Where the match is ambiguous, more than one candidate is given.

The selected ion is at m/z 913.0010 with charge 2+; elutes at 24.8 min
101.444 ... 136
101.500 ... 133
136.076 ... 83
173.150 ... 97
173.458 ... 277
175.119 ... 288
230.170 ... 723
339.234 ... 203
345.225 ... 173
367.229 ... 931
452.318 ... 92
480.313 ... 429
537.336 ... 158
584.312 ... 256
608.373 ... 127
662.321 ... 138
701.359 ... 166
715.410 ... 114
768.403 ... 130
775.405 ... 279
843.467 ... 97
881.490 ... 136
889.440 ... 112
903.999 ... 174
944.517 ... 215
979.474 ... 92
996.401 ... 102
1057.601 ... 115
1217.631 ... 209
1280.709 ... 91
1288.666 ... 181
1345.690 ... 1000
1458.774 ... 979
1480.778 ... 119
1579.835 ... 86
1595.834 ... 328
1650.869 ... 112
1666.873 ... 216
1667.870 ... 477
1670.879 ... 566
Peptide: [TMT6plex]-HLGAC[Carbamidomethyl]LTQGLAEVAR
Reliability: 99%
Modified residues: a TMT 6/10/11-plex tag on the N-terminus and carbamidomethylation on C5
Error: -0.2 ppm
Intensity explained: 68%
Neutral mass: 1823.987 Da
Matched peaks: 175.12 is y1, 230.17 is whole tag, 339.23 is a1, 345.23 is y3, 367.23 is b1, 452.32 is a2, 480.31 is b2, 537.34 is b3, 584.31 is b9^2, 608.37 is b4, 715.41 is y7, 768.40 is b5, 843.47 is y8, 881.49 is b6, 904.00 is parent-H2O^2, 944.52 is y9, 1057.60 is y10, 1217.63 is y11, 1280.71 is b10, 1288.67 is y12, 1345.69 is y13, 1458.77 is y14, 1480.78 is b12, 1579.84 is b13

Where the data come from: The specimen is from Homo sapiens. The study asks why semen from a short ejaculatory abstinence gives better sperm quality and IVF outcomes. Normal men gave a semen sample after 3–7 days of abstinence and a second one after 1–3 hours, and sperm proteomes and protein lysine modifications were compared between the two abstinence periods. Sample conditions: material: sperm from semen; clinical group: normal. Cleavage enzyme: trypsin. Precursors were fragmented using HCD; instrument: Orbitrap Fusion.